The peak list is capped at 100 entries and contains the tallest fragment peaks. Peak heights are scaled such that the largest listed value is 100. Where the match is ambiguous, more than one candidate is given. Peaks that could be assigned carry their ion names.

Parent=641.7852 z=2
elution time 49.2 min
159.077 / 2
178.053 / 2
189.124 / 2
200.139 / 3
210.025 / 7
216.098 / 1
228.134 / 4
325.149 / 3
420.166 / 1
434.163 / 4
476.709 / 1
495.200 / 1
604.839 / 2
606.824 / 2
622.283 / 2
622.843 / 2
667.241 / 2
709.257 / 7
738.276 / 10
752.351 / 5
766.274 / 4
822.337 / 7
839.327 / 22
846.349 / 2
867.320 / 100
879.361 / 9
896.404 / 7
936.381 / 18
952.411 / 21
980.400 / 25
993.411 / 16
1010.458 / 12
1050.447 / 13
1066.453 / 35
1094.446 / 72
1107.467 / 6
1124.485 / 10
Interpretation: unidentified
Neutral mass: 1281.556 Da

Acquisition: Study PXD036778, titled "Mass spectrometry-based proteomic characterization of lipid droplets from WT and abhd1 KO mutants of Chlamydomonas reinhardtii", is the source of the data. This sample is of Chlamydomonas reinhardtii origin. Experimental condition: material: isolated lipid droplets; treatment: nitrogen starvation; genotype: abhd1-1 knockout. Digestion: trypsin. Instrument for these spectra: Q Exactive HF.